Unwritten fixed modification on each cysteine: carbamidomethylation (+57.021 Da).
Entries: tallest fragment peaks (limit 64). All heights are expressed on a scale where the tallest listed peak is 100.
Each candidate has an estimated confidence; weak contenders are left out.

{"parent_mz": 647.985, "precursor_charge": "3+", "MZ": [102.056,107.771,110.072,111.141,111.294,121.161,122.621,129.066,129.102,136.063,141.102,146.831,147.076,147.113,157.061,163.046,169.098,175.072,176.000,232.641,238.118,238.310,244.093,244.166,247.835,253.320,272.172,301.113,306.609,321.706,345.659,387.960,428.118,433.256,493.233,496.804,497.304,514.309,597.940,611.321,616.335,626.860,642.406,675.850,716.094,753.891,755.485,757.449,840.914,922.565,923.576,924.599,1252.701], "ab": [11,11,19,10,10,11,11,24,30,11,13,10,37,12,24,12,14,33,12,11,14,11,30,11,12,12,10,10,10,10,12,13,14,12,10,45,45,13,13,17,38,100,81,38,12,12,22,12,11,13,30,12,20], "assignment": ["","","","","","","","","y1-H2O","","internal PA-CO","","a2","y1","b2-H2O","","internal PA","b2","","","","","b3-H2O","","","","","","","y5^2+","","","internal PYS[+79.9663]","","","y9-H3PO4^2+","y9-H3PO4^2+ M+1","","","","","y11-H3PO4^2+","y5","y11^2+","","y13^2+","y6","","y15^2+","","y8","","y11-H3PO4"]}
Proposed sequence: SSSSSGVPYS[+79.9663]PAIPNKRK
Estimated confidence: very high
Not ruled out: -
Modifications: phosphorylation on S10 | Elemental formula: C80H133N24O30P | Calculated mass: 1940.9357 Da | Species: Homo sapiens | Precursor neutral mass: 1940.933 Da | Order not shown by the fragments: G6-V7, P8-S10, P11-A12, P14-R17

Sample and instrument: The origin of the sample is Homo sapiens. Sample conditions: material: cultured cells (cell line). Which instrument? Q Exactive HF.